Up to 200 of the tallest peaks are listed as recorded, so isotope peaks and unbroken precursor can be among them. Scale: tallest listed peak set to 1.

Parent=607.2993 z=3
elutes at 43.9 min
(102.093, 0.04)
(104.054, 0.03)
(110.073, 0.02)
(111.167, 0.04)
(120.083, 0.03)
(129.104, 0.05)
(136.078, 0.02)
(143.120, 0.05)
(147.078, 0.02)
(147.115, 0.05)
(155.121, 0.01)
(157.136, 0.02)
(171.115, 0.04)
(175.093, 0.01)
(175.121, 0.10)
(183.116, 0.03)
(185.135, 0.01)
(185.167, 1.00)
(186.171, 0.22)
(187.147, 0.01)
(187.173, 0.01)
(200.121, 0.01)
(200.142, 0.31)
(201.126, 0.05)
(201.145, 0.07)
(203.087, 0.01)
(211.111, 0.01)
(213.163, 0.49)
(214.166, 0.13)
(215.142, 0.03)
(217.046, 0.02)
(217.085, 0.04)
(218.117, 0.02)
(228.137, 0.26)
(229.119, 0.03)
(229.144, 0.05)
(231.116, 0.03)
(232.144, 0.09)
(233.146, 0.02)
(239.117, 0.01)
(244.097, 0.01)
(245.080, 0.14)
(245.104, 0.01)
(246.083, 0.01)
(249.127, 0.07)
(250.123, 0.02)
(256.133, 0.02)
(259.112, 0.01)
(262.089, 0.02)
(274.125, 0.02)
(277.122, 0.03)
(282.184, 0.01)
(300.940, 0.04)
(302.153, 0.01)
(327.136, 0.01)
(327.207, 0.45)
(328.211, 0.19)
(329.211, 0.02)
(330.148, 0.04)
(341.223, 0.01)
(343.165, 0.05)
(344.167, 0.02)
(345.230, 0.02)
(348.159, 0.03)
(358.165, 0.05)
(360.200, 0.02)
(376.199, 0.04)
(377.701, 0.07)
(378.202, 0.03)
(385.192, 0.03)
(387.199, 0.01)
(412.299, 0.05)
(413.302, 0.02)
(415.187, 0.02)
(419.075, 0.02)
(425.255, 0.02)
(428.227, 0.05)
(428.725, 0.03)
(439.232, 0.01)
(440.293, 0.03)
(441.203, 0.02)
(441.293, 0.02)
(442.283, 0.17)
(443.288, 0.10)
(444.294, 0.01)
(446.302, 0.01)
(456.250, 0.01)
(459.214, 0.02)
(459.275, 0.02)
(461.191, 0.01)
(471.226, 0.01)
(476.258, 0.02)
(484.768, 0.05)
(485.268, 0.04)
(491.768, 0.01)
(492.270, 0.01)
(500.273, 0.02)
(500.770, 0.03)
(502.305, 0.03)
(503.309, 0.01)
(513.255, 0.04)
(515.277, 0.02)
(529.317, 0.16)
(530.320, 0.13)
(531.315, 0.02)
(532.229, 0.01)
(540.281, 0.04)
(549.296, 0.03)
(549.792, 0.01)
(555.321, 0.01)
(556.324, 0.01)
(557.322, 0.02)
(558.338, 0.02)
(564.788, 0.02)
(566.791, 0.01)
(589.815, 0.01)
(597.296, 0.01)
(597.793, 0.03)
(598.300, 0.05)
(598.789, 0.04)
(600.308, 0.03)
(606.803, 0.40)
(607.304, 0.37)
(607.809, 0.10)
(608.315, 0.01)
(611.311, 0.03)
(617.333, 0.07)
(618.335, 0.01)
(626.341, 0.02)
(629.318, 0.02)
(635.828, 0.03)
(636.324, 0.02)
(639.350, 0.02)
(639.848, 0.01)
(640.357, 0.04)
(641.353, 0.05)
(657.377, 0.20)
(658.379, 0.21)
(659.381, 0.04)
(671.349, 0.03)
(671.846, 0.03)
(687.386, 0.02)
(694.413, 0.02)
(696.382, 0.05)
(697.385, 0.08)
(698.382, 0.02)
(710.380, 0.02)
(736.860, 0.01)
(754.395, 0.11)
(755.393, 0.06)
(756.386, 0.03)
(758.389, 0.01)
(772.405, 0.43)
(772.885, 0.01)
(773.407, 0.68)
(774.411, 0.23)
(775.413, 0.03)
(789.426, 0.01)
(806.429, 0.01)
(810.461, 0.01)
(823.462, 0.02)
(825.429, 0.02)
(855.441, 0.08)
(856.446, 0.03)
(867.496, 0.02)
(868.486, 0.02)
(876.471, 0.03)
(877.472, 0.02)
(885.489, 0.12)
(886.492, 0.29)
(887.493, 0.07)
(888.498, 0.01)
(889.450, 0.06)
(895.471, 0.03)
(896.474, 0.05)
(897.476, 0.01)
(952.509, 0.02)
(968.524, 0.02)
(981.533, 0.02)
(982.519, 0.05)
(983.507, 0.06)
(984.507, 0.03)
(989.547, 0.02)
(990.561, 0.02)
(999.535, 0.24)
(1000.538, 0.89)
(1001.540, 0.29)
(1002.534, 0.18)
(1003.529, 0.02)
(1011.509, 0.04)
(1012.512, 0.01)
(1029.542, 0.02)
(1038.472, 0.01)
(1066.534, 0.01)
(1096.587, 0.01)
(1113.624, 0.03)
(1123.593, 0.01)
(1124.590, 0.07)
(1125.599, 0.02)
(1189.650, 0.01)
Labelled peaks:
ion	m/z
y1 +R	175.121
y4 +GGS	376.199
y5 +H	513.255
y6 +L	626.341
y7 +A	697.385
y8 +I	810.461
y9 +G	867.496
y10 +N	981.533
y11 2+ +M(ox)	564.788
y12 2+ +A	600.308
y13 2+ +A	635.828
y14 2+ +A	671.349
y15 2+ +M	736.860
b2 +EF	277.122
b3 +A	348.159
y3-NH3	302.153
y14-CH4SO 2+	639.350
b2-H2O	259.112
b3-H2O	330.148
b4-H2O	461.191
b5-H2O	532.229
a2	249.127
M immonium	104.054
H immonium	110.073
F immonium	120.083
y13 2+ isotope	636.324
y14-CH4SO 2+ isotope	639.848
y14 2+ isotope	671.846
y7 isotope	698.382
Peptide: EFAMAAAM(ox)NGIALHGGSR
Conf.: very likely, 90%
Close rivals: n/a
Modifications: oxidation on M8
Molecular formula: C76H122N24O24S2
Calculated monoisotopic mass: 1818.8505 Da
Mass error: +14.0 ppm
Backbone bonds with an ion: 14 of 17
Species: Carnobacterium maltaromaticum
Observed mass: 1818.876 Da
Residues whose order the peaks leave open: E1-F2, G15-S17
Looks chimeric with: VINIDQSPIGR, charge 2, m/z 606.35; its peaks: b2 213.163, y2 232.144, b3 327.207, y3 345.230, b4 440.293, y4 442.283, y5 529.317, b5 555.321, y6 657.377, y7 772.405, y8 885.489, y9 999.535

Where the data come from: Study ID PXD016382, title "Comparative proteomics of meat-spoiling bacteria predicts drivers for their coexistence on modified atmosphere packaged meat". The sample: material: bacterial cells; medium: meat simulation medium; time: exponential growth phase. Peptides were generated by digestion with trypsin. How were the spectra acquired? On Q Exactive HF-X, using HCD.